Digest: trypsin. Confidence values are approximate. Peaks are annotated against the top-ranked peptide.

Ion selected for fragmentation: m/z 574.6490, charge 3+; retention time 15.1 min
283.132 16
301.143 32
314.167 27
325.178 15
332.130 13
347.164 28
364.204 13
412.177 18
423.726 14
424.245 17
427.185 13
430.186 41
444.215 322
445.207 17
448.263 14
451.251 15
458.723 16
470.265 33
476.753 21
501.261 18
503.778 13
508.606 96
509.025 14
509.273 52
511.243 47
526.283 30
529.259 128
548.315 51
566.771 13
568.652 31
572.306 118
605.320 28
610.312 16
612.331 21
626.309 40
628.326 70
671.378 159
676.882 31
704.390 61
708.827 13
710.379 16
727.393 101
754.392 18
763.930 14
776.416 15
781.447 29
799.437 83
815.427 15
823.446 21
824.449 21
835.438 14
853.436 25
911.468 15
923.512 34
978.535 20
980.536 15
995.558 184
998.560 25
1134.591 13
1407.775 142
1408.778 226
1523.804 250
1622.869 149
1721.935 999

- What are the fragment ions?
  y3 = 347.164, y4 = 444.215, y5 = 572.306, y6 = 671.378, y7 = 799.437, y9 = 995.558, y11++ = 612.331, y13 = 1408.778, y13+++ = 470.265, y14 = 1523.804, y14+++ = 508.606, y15 = 1622.869, b3 = 314.167, b6 = 628.326, b7 = 727.393, b7++ = 364.204, b8 = 824.449, b9 = 923.512, b10++ = 526.283, y4-NH3 = 427.185, y9-NH3 = 978.535, b6-H2O = 610.312, parent-H2O+++ = 568.652, parent = 1721.935

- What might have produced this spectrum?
  VVDGKEVPVQVKPGDR (confidence 99%)